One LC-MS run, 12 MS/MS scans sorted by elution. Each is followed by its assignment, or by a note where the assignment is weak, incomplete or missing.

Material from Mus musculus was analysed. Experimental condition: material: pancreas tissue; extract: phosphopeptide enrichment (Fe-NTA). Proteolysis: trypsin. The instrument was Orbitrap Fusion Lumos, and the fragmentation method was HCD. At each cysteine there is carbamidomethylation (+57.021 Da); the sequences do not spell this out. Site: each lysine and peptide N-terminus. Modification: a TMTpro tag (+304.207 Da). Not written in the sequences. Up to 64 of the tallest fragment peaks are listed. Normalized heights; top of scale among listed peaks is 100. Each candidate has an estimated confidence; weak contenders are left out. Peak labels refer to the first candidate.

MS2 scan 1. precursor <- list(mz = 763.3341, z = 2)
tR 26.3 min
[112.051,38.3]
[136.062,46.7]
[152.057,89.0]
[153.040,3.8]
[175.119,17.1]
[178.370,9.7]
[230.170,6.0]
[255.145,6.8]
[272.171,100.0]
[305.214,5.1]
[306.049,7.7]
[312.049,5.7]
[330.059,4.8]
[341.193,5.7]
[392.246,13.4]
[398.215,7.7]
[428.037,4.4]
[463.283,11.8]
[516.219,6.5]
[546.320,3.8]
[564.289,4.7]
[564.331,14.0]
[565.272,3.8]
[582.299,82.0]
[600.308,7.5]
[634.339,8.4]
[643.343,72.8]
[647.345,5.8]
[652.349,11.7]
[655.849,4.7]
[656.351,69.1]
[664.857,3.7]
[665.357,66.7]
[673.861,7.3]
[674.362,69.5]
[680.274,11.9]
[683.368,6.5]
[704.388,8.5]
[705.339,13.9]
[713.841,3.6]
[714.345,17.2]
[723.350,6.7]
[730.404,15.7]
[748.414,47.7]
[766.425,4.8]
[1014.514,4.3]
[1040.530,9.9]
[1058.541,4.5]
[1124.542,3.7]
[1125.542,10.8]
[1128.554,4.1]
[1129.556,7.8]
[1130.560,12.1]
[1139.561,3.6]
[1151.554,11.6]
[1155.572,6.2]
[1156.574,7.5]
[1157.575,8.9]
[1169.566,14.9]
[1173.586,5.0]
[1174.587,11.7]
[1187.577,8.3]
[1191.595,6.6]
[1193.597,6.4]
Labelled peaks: {"y1 +R": 175.12, "y2 +P": 272.17, "y6": 680.27, "b1 +S": 392.25, "b2 +A": 463.28, "b3 +T": 564.33, "y2-NH3": 255.15, "y3-H3PO4": 341.19, "y4-H3PO4": 398.22, "y6-H3PO4": 582.30, "b3-H2O": 546.32, "b5-H3PO4": 748.41, "prec-H3PO4++": 714.35, "whole tag": 305.21}
Call: SATTT(+79.97)PSGS(+79.97)PR
Assignment confidence: very likely, 90%
Other contenders: SATT(+79.97)TPSGS(+79.97)PR - long shot, 10%
The doubt is over which residue is modified.
Backbone bonds with an ion: 6 of 10
Protein match: AP2-associated protein kinase 1 (Aak1, Q3UHJ0)
Position in protein: 668-678
Neutral mass: 1524.654 Da

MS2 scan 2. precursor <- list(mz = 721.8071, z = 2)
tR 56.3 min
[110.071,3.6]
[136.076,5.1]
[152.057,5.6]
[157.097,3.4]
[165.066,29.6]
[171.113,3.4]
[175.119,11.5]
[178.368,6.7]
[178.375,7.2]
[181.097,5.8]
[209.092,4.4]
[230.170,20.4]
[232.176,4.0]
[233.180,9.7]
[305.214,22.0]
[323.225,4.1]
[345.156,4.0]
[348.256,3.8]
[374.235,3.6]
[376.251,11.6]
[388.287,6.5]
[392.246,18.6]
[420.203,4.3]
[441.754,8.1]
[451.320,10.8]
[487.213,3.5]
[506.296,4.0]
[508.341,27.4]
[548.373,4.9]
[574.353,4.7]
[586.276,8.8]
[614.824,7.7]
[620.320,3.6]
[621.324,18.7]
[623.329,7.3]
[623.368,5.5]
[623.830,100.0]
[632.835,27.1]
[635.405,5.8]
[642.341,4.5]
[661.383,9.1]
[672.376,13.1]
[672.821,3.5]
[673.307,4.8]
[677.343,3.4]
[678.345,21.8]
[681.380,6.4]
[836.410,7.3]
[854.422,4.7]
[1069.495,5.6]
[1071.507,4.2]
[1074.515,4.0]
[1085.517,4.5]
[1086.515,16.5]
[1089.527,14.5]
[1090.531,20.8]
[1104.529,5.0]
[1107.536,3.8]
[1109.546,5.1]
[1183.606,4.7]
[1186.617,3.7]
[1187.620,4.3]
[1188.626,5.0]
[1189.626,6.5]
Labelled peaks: {"y1 +R": 175.12, "y3 +MN": 420.20, "b1 +S": 392.25, "y5-H3PO4": 586.28, "y6-H3PO4": 673.31, "b3-H3PO4": 574.35, "b4-H3PO4": 661.38, "prec-H3PO4++": 672.82, "whole tag": 305.21}
Call: SIS(+79.97)SPS(+79.97)MNR
Assignment confidence: likely, 80%
Other contenders: another sequence or form - long shot, 20%
Neutral mass: 1441.600 Da

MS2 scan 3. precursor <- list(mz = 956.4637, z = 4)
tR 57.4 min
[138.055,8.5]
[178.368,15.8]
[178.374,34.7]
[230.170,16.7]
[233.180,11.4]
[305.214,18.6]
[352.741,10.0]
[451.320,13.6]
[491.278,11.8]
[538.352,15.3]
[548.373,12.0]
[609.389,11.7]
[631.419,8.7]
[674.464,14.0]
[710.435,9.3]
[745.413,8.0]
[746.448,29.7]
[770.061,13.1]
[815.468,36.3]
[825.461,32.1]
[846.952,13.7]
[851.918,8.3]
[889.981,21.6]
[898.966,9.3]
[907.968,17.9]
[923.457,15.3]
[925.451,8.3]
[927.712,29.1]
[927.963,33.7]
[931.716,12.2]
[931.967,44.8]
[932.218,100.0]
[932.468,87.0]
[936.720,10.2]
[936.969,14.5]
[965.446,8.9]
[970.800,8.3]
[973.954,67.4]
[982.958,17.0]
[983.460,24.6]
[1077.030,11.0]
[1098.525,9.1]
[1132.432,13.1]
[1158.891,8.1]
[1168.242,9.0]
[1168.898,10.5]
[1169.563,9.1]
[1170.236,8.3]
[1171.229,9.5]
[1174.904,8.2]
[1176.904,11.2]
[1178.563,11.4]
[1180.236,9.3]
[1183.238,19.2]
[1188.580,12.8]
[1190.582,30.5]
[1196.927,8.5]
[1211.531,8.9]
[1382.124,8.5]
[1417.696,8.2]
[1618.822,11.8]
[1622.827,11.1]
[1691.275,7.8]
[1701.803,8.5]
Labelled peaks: {"y1 +K": 451.32, "y2 +S": 538.35, "y3 +A": 609.39, "y4 +T": 710.44, "y13++": 825.46, "y14++ +E": 889.98, "y18+++": 770.06, "y24+++": 970.80, "b3 +GLR": 631.42, "b4 +D": 746.45, "b5-H3PO4": 815.47, "b11-H3PO4": 1417.70, "b13-H3PO4++": 851.92, "b15-H3PO4++": 973.95, "prec-H3PO4++++": 931.97, "whole tag": 305.21, "prec-H3PO4++++ iso1": 932.22, "prec-H3PO4++++ iso2": 932.47}
Call: GLRDS(+79.97)PSSSEDREEDEPSSRPVTSQTASK
Assignment confidence: likely, 70%
Other contenders: GLRDSPSS(+79.97)SEDREEDEPSSRPVTSQTASK - long shot, 5%; GLRDSPS(+79.97)SSEDREEDEPSSRPVTSQTASK - long shot, 5%; GLRDSPSSS(+79.97)EDREEDEPSSRPVTSQTASK - long shot, 5%
The doubt is over which residue is modified.
Protein match: Torsin-1A-interacting protein 1 (Tor1aip1, Q921T2)
Position in protein: 147-175
Neutral mass: 3821.826 Da

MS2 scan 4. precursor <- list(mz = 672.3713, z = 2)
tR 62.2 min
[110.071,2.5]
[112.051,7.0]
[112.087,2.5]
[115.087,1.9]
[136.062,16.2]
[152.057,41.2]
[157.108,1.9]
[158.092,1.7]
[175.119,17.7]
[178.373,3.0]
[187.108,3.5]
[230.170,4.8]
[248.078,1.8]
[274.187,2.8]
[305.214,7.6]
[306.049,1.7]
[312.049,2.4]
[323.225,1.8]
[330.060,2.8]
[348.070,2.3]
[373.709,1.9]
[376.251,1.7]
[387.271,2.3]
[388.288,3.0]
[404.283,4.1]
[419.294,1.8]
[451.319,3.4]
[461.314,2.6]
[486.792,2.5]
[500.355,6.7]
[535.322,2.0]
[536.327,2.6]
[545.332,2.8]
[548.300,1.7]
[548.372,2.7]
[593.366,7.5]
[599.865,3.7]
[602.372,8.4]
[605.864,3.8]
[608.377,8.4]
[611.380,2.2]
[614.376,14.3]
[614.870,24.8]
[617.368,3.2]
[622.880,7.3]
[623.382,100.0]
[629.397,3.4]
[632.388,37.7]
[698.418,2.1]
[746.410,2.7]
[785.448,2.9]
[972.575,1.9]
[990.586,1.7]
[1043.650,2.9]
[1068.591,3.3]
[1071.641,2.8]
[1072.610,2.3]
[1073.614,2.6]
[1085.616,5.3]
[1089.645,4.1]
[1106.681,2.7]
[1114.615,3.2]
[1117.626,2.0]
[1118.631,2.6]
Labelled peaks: {"y1 +R": 175.12, "y2 +V": 274.19, "y3 +L": 387.27, "y4 +L": 500.36, "y5 +E": 629.40, "b1 +R": 461.31, "y1-H2O": 157.11, "y1-NH3": 158.09, "y6-H3PO4": 698.42, "y7-H3PO4": 785.45, "b3-H3PO4": 617.37, "b4-H3PO4": 746.41, "b4-H3PO4++": 373.71, "b6-H3PO4": 972.58, "b6-H3PO4++": 486.79, "b7-H3PO4": 1071.64, "b7-H3PO4++": 536.33, "prec-H3PO4++": 623.38, "immonium R-NH3": 112.09, "whole tag": 305.21}
Call: RSS(+79.97)ELLVR
Assignment confidence: likely, 80%
Other contenders: RS(+79.97)SELLVR - long shot, 20%
The doubt is over which residue is modified.
Protein match: Kinesin light chain 4 (Klc4, Q9DBS5)
Position in protein: 564-571
Neutral mass: 1342.728 Da

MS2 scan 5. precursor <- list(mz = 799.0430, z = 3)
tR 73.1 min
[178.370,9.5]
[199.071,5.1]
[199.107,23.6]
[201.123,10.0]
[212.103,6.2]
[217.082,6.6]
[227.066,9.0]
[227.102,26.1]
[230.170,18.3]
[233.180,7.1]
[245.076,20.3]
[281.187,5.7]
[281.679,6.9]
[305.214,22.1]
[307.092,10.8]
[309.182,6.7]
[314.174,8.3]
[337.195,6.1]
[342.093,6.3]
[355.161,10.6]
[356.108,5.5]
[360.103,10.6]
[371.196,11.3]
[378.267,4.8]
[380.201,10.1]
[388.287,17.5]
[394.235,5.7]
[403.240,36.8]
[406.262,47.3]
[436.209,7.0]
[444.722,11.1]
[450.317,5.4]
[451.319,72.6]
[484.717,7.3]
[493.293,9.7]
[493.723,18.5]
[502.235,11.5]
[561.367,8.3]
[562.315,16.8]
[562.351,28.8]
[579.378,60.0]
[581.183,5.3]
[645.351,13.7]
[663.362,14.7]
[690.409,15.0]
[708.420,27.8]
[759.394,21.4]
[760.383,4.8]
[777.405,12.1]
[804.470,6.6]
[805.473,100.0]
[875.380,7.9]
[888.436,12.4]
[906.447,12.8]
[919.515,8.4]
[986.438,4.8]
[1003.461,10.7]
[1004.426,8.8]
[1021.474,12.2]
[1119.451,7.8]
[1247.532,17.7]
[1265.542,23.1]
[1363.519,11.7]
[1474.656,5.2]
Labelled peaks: {"y1 +K": 451.32, "y2 +Q": 579.38, "y3 +E": 708.42, "y4 +P": 805.47, "y4++": 403.24, "y5 +N": 919.52, "b1 +T": 406.26, "b2 +S": 493.29, "b5 +S(+79.97)TN": 875.38, "b6 +E": 1004.43, "b7 +D": 1119.45, "b9 +ED": 1363.52, "y2-H2O": 561.37, "y2-NH3": 562.35, "y2-NH3++": 281.68, "y3-H2O": 690.41, "y4-H2O++": 394.24, "b3-H3PO4": 562.32, "b4-H3PO4": 663.36, "b5-H3PO4": 777.41, "b6-H3PO4": 906.45, "b7-H3PO4": 1021.47, "b9-H3PO4": 1265.54, "a1": 378.27, "internal-PE-CO": 199.11, "internal-NP": 212.10, "internal-ED-CO": 217.08, "internal-ED-H2O": 227.07, "internal-PE": 227.10, "internal-ED": 245.08, "internal-DED-H2O": 342.09, "internal-PEQ": 355.16, "internal-DED": 360.10, "whole tag": 305.21}
Call: TSS(+79.97)TNEDEDLNPEQK
Assignment confidence: very likely, 85%
Other contenders: TSST(+79.97)NEDEDLNPEQK - long shot, 10%
The doubt is over which residue is modified.
Backbone bonds with an ion: 11 of 14
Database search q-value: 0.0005
Protein match: Transcription factor 12 (Tcf12, Q61286)
Position in protein: 581-595
Neutral mass: 2394.107 Da

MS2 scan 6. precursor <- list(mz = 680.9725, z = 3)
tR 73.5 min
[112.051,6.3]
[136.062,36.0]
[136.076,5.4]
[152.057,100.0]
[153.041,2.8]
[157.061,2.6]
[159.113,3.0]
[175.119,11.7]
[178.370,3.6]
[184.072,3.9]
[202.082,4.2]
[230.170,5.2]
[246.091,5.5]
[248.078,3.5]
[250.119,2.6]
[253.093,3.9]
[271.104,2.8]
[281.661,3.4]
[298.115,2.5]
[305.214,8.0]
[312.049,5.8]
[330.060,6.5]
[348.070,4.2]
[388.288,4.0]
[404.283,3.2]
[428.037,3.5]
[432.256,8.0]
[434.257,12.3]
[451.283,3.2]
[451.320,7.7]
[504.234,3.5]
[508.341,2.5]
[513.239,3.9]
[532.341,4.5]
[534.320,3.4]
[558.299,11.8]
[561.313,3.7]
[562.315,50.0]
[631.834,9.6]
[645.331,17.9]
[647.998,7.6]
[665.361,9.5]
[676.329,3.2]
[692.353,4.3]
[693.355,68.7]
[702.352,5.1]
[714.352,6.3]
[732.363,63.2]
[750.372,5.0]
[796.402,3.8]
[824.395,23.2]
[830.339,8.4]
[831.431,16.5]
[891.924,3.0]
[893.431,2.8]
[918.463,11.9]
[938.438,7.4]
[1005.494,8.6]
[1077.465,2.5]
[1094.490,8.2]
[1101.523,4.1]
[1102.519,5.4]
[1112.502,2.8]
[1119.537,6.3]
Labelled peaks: {"y1 +R": 175.12, "y4 +GSL": 432.26, "y8": 830.34, "b1 +E": 434.26, "b2 +Q": 562.32, "b3 +M": 693.36, "b4 +M": 824.40, "b5 +N": 938.44, "b7 +SS": 1112.50, "y6-H3PO4": 558.30, "y7-H3PO4": 645.33, "y8-H3PO4": 732.36, "y9-H3PO4": 831.43, "y10-H3PO4": 918.46, "y11-H3PO4": 1005.49, "y12-H3PO4": 1119.54, "b3-NH3": 676.33, "b7-H2O": 1094.49, "a2": 534.32, "a3": 665.36, "a4": 796.40, "internal-NS-H2O": 184.07, "internal-NS": 202.08, "internal-MN": 246.09, "whole tag": 305.21}
Call: EQMMNSSVSSGS(+79.97)GSLR
Assignment confidence: very likely, 85%
Other contenders: EQMMNSSVSS(+79.97)GSGSLR - long shot, 10%
The doubt is over which residue is modified.
Backbone bonds with an ion: 9 of 15
Protein match: Disks large homolog 1 (Dlg1, Q811D0)
Position in protein: 562-577
Neutral mass: 2039.896 Da

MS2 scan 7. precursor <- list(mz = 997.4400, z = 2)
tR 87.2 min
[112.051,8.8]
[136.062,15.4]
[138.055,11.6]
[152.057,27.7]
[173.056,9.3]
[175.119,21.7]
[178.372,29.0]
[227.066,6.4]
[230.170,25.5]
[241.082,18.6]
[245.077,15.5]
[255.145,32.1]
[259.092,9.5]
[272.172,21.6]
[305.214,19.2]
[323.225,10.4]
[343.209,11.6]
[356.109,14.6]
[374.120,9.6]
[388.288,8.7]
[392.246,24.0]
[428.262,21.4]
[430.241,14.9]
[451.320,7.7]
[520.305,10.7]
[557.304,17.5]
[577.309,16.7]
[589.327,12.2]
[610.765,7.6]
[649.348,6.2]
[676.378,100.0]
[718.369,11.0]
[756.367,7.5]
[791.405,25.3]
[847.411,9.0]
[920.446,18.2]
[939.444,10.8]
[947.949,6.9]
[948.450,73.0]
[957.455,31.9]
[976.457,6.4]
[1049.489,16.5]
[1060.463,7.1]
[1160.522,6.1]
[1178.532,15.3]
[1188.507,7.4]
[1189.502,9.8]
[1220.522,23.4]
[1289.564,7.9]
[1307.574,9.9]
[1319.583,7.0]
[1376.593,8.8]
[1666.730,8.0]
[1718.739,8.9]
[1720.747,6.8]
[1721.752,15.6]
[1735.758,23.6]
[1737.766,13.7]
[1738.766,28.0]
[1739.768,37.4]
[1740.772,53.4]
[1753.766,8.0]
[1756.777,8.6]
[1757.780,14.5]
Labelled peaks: {"y1 +R": 175.12, "y2 +P": 272.17, "y3 +A": 343.21, "y4 +S": 430.24, "y5 +F": 577.31, "y6 +V": 676.38, "y7 +D": 791.41, "y8 +E": 920.45, "y9 +E": 1049.49, "y10 +E": 1178.53, "y11 +E": 1307.57, "b1 +S": 392.25, "b2 +Q": 520.31, "y2-NH3": 255.15, "y10-H2O": 1160.52, "y11-H2O": 1289.56, "y12-H3PO4": 1376.59, "b3-H3PO4": 589.33, "b4-H3PO4": 718.37, "b5-H3PO4": 847.41, "b6-H3PO4": 976.46, "b8-H3PO4": 1220.52, "b9-H3PO4": 1319.58, "prec-H3PO4++": 948.45, "internal-ED-H2O": 227.07, "internal-EE-H2O": 241.08, "internal-ED": 245.08, "internal-EE": 259.09, "internal-EED-H2O": 356.11, "internal-EED": 374.12, "whole tag": 305.21}
Call: SQS(+79.97)EEEEDVFSAPR
Assignment confidence: near certain, 99%
Backbone bonds with an ion: 13 of 13
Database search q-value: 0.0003
Protein match: EF-hand calcium-binding domain-containing protein 4B (Cracr2a, Q3UP38)
Position in protein: 418-431
Neutral mass: 1992.865 Da

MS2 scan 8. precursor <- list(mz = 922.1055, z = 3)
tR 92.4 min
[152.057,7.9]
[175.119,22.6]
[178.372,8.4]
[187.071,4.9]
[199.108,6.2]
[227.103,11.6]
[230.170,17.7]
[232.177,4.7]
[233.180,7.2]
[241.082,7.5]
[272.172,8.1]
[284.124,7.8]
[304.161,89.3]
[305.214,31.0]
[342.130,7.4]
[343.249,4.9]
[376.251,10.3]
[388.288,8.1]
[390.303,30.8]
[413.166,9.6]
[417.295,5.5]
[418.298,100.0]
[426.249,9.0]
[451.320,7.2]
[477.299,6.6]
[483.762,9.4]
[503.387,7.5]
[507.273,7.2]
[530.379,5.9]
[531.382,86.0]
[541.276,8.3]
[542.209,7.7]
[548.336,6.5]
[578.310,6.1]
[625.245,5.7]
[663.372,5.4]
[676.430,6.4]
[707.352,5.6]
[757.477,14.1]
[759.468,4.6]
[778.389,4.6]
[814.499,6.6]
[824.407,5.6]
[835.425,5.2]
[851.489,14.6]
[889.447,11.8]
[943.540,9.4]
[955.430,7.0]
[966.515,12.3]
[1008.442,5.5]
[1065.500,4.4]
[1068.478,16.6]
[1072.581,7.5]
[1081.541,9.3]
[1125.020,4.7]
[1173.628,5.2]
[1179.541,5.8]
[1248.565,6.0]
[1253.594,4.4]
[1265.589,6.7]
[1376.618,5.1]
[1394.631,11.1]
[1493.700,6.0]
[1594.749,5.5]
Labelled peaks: {"y1 +R": 175.12, "y2 +E": 304.16, "y4 +KD": 851.49, "y4++": 426.25, "y5 +D": 966.52, "y5++": 483.76, "y6 +D": 1081.54, "y6++": 541.28, "b1 +L": 418.30, "b2 +L": 531.38, "b4 +PE": 757.48, "b5 +G": 814.50, "b6 +E": 943.54, "b7 +E": 1072.58, "b8 +T": 1173.63, "y7-NH3": 1179.54, "y8-H3PO4": 1265.59, "y9-H3PO4": 1394.63, "y10-H3PO4": 1493.70, "y11-H3PO4": 1594.75, "y14-H3PO4++": 955.43, "y16-H3PO4++": 1068.48, "y17-H3PO4++": 1125.02, "a1": 390.30, "a2": 503.39, "prec-H3PO4+++": 889.45, "internal-EG": 187.07, "internal-PE-CO": 199.11, "internal-PE": 227.10, "internal-PEG": 284.12, "internal-PEGE": 413.17, "internal-PEGEE": 542.21, "internal-DK": 548.34, "internal-DDDK": 778.39, "whole tag": 305.21}
Call: LLPEGEETVES(+79.97)DDDKDER
Assignment confidence: near certain, 98%
Backbone bonds with an ion: 12 of 17
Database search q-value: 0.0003
Protein match: UPF0690 protein C1orf52 homolog (Q9CWU4)
Position in protein: 146-163
Neutral mass: 2763.295 Da

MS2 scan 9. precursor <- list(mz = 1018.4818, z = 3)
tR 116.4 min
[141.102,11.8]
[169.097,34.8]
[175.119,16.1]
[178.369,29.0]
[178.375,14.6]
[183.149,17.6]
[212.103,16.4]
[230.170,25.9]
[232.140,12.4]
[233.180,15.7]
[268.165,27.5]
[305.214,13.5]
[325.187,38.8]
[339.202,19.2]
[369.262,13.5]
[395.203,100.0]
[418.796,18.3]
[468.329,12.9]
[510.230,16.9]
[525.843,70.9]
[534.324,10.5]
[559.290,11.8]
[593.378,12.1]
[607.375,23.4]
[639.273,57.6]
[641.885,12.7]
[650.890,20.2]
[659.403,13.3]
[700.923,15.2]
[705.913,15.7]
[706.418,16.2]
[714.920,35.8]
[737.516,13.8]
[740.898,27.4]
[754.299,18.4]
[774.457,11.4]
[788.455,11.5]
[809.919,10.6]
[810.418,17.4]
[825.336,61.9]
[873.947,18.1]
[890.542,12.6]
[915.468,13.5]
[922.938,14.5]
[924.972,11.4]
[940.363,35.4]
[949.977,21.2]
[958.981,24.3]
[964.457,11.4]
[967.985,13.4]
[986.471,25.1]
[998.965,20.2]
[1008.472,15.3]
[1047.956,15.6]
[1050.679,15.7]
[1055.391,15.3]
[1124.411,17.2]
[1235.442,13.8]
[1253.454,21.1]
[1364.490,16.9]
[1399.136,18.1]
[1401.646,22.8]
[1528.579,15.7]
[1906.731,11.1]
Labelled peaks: {"b9++": 740.90, "b13-H3PO4++": 922.94, "whole tag": 305.21}
Call: EKEAAGGNDS(+79.97)S(+79.97)GATSPINPAVALE
Assignment confidence: long shot, 20%
Other contenders: EKEAAGGNDS(+79.97)SGATS(+79.97)PINPAVALE - long shot, 15%; EKEAAGGNDSS(+79.97)GATS(+79.97)PINPAVALE - long shot, 15%; EKEAAGGNDSSGAT(+79.97)S(+79.97)PINPAVALE - long shot, 5%; another sequence or form - toss-up, 45%
The doubt is over which residue is modified.
Neutral mass: 3052.424 Da

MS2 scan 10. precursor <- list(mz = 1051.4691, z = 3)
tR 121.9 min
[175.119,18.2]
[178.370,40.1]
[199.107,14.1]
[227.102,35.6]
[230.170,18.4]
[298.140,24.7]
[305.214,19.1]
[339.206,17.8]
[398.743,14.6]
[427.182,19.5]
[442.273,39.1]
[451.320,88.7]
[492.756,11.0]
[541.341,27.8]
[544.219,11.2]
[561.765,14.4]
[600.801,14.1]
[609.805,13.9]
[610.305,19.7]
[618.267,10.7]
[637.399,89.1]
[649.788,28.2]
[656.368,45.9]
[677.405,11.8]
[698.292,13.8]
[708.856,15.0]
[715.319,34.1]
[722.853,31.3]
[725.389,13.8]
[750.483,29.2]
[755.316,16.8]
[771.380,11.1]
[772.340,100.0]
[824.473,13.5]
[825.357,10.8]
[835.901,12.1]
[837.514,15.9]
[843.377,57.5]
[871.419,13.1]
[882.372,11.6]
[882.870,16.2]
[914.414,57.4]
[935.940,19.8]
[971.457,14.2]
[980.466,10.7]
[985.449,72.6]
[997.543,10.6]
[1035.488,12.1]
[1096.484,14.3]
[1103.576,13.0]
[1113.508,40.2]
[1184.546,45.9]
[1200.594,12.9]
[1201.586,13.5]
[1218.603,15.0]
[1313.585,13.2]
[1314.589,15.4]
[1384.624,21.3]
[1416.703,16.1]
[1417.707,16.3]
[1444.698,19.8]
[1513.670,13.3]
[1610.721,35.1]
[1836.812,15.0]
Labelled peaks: {"y1 +R": 175.12, "y5": 618.27, "y6 +P": 715.32, "y7 +G": 772.34, "y8 +A": 843.38, "y9 +A": 914.41, "y10 +A": 985.45, "y11 +Q": 1113.51, "y12 +A": 1184.55, "y13 +E": 1313.59, "y14 +A": 1384.62, "y15 +E": 1513.67, "y16 +P": 1610.72, "y18 +PE": 1836.81, "y4-NH3": 544.22, "y6-NH3": 698.29, "y7-NH3": 755.32, "y11-NH3": 1096.48, "b3-H3PO4": 677.41, "b3-H3PO4++": 339.21, "b4-H3PO4": 824.47, "b5-H3PO4++": 492.76, "b7-H3PO4": 1218.60, "b7-H3PO4++": 609.81, "b7-H2O++": 649.79, "b9-H3PO4": 1444.70, "b9-H3PO4++": 722.85, "b10-H3PO4++": 771.38, "b11-H3PO4++": 835.90, "b12-H3PO4++": 871.42, "b13-H3PO4++": 935.94, "b14-H3PO4++": 971.46, "b15-H3PO4++": 1035.49, "internal-PE-CO": 199.11, "internal-PE": 227.10, "internal-PEA": 298.14, "internal-EPEA": 427.18, "whole tag": 305.21, "b7-H3PO4++ iso1": 610.31, "y13 iso1": 1314.59}
Call: RFS(+79.97)FCFSPEPEAEAQAAAGPGPCER
Assignment confidence: near certain, 98%
Backbone bonds with an ion: 14 of 24
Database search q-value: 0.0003
Protein match: Sequestosome-1 (Sqstm1, Q64337)
Position in protein: 22-46
Neutral mass: 3151.385 Da

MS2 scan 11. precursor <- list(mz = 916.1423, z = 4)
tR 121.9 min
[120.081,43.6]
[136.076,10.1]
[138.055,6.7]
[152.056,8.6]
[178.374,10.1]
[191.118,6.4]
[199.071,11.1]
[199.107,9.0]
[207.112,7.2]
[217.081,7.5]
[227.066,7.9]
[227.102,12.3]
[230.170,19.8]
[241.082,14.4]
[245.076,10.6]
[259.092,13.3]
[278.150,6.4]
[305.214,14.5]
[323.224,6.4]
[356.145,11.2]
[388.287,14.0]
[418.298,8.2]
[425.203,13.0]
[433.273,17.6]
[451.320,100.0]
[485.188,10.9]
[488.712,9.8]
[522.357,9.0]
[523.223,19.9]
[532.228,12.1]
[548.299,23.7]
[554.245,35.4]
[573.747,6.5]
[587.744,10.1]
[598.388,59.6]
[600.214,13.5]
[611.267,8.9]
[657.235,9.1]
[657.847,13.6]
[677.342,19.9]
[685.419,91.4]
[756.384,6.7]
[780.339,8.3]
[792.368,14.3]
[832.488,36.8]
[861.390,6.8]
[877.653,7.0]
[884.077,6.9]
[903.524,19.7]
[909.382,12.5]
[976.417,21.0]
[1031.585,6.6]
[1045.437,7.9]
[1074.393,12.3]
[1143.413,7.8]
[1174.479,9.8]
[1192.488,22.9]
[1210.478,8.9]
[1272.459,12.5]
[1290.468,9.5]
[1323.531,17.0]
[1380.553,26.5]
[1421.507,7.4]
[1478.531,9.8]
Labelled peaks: {"y1 +K": 451.32, "y2 +F": 598.39, "y3 +S": 685.42, "y4 +F": 832.49, "y5 +A": 903.52, "y7 +GA": 1031.59, "b1 +Q": 433.27, "b2 +D": 548.30, "b3 +E": 677.34, "b4 +D": 792.37, "b6 +S(+79.97)D": 1074.39, "b8 +SE": 1290.47, "b9 +M": 1421.51, "b10 +G": 1478.53, "b5-H3PO4": 861.39, "b6-H3PO4": 976.42, "b7-H2O": 1143.41, "b8-H3PO4": 1192.49, "b8-H2O": 1272.46, "b9-H3PO4": 1323.53, "b10-H3PO4": 1380.55, "internal-SE-H2O": 199.07, "internal-PT": 199.11, "internal-SE": 217.08, "internal-DE-H2O": 227.07, "internal-EP": 227.10, "internal-EE-H2O": 241.08, "internal-DE": 245.08, "internal-EE": 259.09, "internal-EEP": 356.15, "internal-PPTE": 425.20, "internal-EEPE": 485.19, "internal-PPTEE": 554.25, "internal-PEEED": 600.21, "internal-PEEEDG": 657.24, "immonium F": 120.08, "whole tag": 305.21}
Call: QDEDS(+79.97)DSEMGPPTEEPEEEDGAAFSFK
Assignment confidence: near certain, 99%
Backbone bonds with an ion: 14 of 26
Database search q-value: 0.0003
Protein match: Matrix-remodeling-associated protein 7 (Mxra7, Q9CZH7)
Position in protein: 90-116
Neutral mass: 3660.540 Da

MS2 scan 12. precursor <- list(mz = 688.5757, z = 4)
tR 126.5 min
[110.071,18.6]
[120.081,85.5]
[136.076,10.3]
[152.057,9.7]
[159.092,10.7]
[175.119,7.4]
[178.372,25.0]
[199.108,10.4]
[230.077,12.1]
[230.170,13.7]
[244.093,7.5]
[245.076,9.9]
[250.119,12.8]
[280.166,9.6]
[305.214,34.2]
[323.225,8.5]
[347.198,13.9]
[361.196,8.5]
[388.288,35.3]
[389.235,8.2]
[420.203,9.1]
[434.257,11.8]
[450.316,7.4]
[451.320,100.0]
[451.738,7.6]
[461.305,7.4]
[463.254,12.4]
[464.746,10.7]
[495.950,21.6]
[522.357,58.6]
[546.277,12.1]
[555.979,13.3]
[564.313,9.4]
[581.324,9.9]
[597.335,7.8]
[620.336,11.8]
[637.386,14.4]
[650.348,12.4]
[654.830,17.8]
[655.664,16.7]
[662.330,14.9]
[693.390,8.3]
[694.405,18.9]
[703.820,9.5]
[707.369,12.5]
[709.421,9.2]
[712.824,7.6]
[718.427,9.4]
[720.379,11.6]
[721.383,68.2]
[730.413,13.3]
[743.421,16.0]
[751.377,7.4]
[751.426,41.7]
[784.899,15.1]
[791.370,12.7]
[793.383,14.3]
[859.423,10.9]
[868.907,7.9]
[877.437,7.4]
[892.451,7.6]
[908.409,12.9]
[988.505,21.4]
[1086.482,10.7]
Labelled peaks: {"y1 +K": 451.32, "y2 +A": 522.36, "y3 +D": 637.39, "y4 +G": 694.41, "y5 +G": 751.43, "b1 +E": 434.26, "b2 +F": 581.32, "b3-H3PO4": 650.35, "b4-H3PO4": 721.38, "b7-H3PO4": 1086.48, "internal-PT": 199.11, "internal-GGD": 230.08, "internal-GDA": 244.09, "immonium F": 120.08, "whole tag": 305.21}
Call: EFS(+79.97)APST(+79.97)PTGTLEFAGGDAK
Assignment confidence: toss-up, 55%
Other contenders: EFS(+79.97)APS(+79.97)TPTGTLEFAGGDAK - long shot, 35%
The doubt is over which residue is modified.
Protein match: AHNAK nucleoprotein (Ahnak, E9Q616)
Position in protein: 5561-5580
Neutral mass: 2750.274 Da